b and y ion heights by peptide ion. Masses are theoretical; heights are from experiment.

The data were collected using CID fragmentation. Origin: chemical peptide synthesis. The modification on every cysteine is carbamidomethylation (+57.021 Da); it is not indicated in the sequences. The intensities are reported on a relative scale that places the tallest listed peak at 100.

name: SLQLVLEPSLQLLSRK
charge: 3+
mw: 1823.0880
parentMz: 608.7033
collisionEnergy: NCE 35
mz_values: [201.123, 252.169, 303.214, 329.182, 390.246, 429.282, 442.266, 503.330, 521.324, 541.334, 585.846, 616.414, 642.388, 654.419, 691.922, 744.473, 748.464, 783.461, 812.493, 839.499, 857.557, 869.035, 967.546, 1041.641, 1170.684]
intensity_values: [6, 1, 1, 11, 1, 1, 12, 1, 14, 21, 42, 1, 100, 10, 68, 1, 92, 3, 96, 1, 1, 1, 1, 1, 1]
ion: ["b(2)", "y(4)++", "y(2)", "b(3)", "y(3)", "y(7)++", "b(4)", "y(4)", "y(9)++", "b(5)", "y(10)++", "y(5)", "y(11)++", "b(6)", "y(12)++", "y(6)", "y(13)++", "b(7)", "y(14)++", "b(15)++", "y(7)", "y(15)++", "b(9)", "y(9)", "y(10)"]

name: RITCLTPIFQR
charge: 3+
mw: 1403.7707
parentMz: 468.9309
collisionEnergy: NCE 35
mz_values: [135.600, 152.092, 175.119, 186.124, 225.627, 266.139, 270.192, 282.169, 303.178, 322.681, 330.695, 371.240, 373.205, 381.219, 421.731, 437.761, 450.246, 478.273, 531.271, 551.807, 563.330, 568.300, 615.837, 644.355, 660.383, 745.403, 761.430, 842.455, 874.515, 955.539, 1034.545, 1135.593]
intensity_values: [1, 1, 1, 1, 1, 1, 1, 1, 1, 5, 71, 1, 100, 5, 1, 1, 14, 3, 3, 1, 4, 1, 1, 10, 60, 27, 2, 1, 1, 1, 1, 1]
ion: ["b(2)++", "y(2)++", "y(1)", "b(3)++", "y(3)++", "b(4)++", "b(2)", "y(4)++", "y(2)", "b(5)++", "y(5)++", "b(3)", "b(6)++", "y(6)++", "b(7)++", "y(7)++", "y(3)", "b(8)++", "b(4)", "b(9)++", "y(4)", "y(9)++", "b(10)++", "b(5)", "y(5)", "b(6)", "y(6)", "b(7)", "y(7)", "b(8)", "y(8)", "y(9)"]

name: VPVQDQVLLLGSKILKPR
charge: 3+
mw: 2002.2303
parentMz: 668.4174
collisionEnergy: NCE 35
mz_values: [197.128, 257.179, 272.172, 296.197, 313.721, 377.769, 400.267, 421.285, 424.255, 449.795, 506.337, 513.351, 539.282, 562.879, 619.421, 626.435, 689.409, 745.951, 754.530, 766.409, 790.498, 802.493, 841.562, 854.528, 866.540, 879.493, 898.583, 904.062, 915.067, 952.588, 992.578, 1011.667, 1105.662, 1124.751, 1162.683, 1237.835, 1249.715, 1377.810, 1490.894, 1603.978]
intensity_values: [3, 1, 5, 3, 3, 4, 10, 1, 4, 8, 9, 13, 8, 7, 15, 35, 3, 10, 8, 10, 53, 6, 6, 100, 20, 31, 14, 84, 7, 14, 8, 4, 4, 4, 2, 1, 1, 1, 1, 1]
ion: ["b(2)", "y(4)++", "y(2)", "b(3)", "y(5)++", "y(6)++", "y(3)", "y(7)++", "b(4)", "y(8)++", "y(9)++", "y(4)", "b(5)", "y(10)++", "y(11)++", "y(5)", "b(13)++", "b(14)++", "y(6)", "b(7)", "y(14)++", "b(15)++", "y(7)", "y(15)++", "b(16)++", "b(8)", "y(8)", "y(16)++", "b(17)++", "y(17)++", "b(9)", "y(9)", "b(10)", "y(10)", "b(11)", "y(11)", "b(12)", "b(13)", "b(14)", "b(15)"]